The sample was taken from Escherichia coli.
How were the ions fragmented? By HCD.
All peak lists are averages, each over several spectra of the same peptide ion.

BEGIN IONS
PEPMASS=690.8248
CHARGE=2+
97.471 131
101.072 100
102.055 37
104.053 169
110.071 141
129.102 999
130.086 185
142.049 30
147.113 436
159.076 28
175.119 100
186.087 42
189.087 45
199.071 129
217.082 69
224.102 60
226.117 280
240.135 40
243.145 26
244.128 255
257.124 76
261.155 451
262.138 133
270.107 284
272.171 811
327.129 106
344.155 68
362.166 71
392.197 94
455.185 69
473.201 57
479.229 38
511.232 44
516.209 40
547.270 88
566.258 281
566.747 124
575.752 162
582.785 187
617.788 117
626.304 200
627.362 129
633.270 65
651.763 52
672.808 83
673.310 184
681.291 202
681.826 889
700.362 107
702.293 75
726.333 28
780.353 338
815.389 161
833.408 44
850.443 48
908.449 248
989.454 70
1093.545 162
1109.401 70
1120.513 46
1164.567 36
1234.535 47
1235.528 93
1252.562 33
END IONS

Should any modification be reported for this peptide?
No modification to report.

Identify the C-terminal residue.
Lysine, K.

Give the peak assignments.
m/z 147.113: y1
m/z 261.155: y2
m/z 392.197: y3
m/z 479.229: y4
m/z 566.258: y5
m/z 681.291: y6
m/z 780.353: y7
m/z 908.449: y8
m/z 1093.545: y10
m/z 547.270: y10++
m/z 1164.567: y11
m/z 582.785: y11++
m/z 626.304: y12++
m/z 217.082: b2
m/z 473.201: b5
m/z 700.362: b7
m/z 815.389: b8
m/z 989.454: b10
m/z 1234.535: b12
m/z 129.102: y1-H2O
m/z 130.086: y1-NH3
m/z 243.145: y2-H2O
m/z 244.128: y2-NH3
m/z 199.071: b2-H2O
m/z 270.107: b3-H2O
m/z 327.129: b4-H2O
m/z 455.185: b5-H2O
m/z 102.055: a1
m/z 189.087: a2
m/z 681.826: p-H2O++
m/z 159.076: int SA
m/z 186.087: int GQ
m/z 257.124: int AGQ
m/z 344.155: int SAGQ
m/z 101.072: imm(Q)
m/z 104.053: imm(M)

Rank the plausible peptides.
ESAGQKVDSSMNK (confidence 99%)

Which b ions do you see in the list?
b2, b5, b7, b8, b10 and b12.

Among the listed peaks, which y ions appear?
y1, y2, y3, y4, y5, y6, y7, y8, y10, y11 and y12.

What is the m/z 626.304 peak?
It is y12++ at m/z 626.304: the last 12 residues (SAGQKVDSSMNK), charge 2+.

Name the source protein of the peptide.
Osmotically-inducible protein Y (osmY, P0AFH8), residues 37 to 49.